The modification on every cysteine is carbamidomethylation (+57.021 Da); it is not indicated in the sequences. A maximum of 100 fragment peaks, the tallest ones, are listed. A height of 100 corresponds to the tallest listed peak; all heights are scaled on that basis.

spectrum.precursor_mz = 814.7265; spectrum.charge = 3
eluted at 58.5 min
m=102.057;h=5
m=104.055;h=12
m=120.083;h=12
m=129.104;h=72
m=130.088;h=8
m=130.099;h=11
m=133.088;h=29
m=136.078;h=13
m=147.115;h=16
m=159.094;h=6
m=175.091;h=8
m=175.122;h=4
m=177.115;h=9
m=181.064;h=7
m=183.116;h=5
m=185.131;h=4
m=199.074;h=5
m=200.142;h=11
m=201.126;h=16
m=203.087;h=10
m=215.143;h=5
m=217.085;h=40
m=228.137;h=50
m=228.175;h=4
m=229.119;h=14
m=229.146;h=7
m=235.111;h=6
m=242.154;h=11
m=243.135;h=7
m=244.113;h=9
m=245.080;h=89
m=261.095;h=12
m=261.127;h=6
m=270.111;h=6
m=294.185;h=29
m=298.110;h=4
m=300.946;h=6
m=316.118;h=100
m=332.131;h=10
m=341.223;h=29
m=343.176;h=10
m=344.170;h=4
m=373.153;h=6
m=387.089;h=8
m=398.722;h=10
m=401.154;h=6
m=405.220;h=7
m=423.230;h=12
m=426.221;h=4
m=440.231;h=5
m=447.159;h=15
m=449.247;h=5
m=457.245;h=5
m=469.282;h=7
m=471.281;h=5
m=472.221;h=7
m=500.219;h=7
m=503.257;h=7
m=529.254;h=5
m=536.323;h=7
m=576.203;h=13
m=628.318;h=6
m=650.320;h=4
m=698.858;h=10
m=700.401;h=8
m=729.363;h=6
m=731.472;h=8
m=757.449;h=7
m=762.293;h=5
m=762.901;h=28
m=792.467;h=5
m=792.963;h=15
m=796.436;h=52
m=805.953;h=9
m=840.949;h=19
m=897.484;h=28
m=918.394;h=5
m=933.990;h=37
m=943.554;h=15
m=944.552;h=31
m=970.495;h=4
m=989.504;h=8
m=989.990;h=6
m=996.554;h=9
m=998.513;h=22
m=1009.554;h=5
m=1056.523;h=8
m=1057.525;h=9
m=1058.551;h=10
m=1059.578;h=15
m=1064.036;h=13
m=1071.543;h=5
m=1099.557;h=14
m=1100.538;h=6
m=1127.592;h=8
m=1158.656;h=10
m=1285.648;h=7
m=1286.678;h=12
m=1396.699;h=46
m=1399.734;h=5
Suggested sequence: DEAMEWGVKPGDMVTPYIEFK (high, 99%)
Modifications: none
Formula: C111H164N24O34S2
Calculated monoisotopic mass: 2441.1283 Da
Bond coverage: 14 of 20
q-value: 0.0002
Species: Carnobacterium maltaromaticum
Fragment matches: b3 at 316.118, b2 at 245.080, y1-H2O at 129.104, y6 at 796.436, y12 at 1396.699, a2 at 217.085, y16²⁺ at 933.990, y2 at 294.185, y7 at 897.484, y13²⁺ at 762.901, y17²⁺ at 998.513, y15²⁺ at 840.949, int(VT) at 201.126, y1 at 147.115, b4 at 447.159, y19²⁺ at 1099.557, imm(Y) at 136.078, y18²⁺ at 1064.036, b5 at 576.203, imm(F) at 120.083, imm(M) at 104.055, y3 at 423.230, int(ME) at 261.095, y12²⁺ at 698.858, int(AM) at 203.087, y6²⁺ at 398.722, int(EAM) at 332.131, y8 at 996.554, int(WG) at 244.113, y17-H2O²⁺ at 989.504, int(AM-CO) at 175.091, y9 at 1127.592, y1-NH3 at 130.088, int(PYIE) at 503.257, y3-H2O at 405.220, int(IE) at 243.135, y17-NH3²⁺ at 989.990, int(EWG) at 373.153, int(PGD) at 270.111, int(PGDM) at 401.154, int(PY) at 261.127, imm(W) at 159.094, imm(E) at 102.057, int(WGVK) at 471.281, b6 at 762.293, int(IE-CO) at 215.143, int(VT-H2O) at 183.116, y7²⁺ at 449.247, b3-H2O at 298.110, int(VK) at 228.175

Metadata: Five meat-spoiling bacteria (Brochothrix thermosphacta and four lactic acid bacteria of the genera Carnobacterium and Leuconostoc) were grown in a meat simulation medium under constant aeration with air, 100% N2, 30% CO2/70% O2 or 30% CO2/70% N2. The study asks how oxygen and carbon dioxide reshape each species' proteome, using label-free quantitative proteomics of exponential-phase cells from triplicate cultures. Experimental condition: material: bacterial cells; medium: meat simulation medium; time: exponential growth phase. Proteolysis was carried out with trypsin. The measurements used Q Exactive HF-X as the mass spectrometer and HCD for fragmentation.